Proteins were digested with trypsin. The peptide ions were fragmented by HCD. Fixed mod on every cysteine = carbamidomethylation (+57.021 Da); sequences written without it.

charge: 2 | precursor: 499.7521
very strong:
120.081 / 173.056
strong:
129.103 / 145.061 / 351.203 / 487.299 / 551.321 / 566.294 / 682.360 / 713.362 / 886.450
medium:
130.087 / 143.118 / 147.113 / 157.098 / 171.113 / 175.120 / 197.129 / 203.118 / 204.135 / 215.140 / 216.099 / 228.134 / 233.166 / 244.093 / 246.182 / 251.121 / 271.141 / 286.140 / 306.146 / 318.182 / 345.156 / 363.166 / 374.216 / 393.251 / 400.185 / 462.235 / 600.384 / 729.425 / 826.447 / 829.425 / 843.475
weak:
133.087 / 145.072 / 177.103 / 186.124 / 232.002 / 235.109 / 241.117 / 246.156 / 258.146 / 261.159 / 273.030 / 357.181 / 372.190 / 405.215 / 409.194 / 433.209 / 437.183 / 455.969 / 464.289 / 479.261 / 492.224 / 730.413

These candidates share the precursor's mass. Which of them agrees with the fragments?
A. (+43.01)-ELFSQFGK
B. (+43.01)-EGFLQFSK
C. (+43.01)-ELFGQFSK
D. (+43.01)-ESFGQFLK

(+43.01)-ELFSQFGK, listed as A. The counts of b and y ions that match are 10 for A, 3 for B, 8 for C and 3 for D.

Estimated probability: 0.99
Fragment matches: 173.056: b1; 120.081: F immonium; 145.061: a1; 713.362: y6; 566.294: y5; 129.103: y1-H2O; 351.203: y3; 826.447: y7; 204.135: y2; 286.140: b2; 147.113: y1; 216.099: internal SQ; 462.235: y4-NH3; 233.166: internal LF-CO; 130.087: y1-NH3; 345.156: internal FSQ-H2O; 363.166: internal FSQ; 261.159: internal LF; 479.261: y4; 186.124: y2-H2O; 235.109: internal FS; 258.146: a2; 433.209: b3; 405.215: a3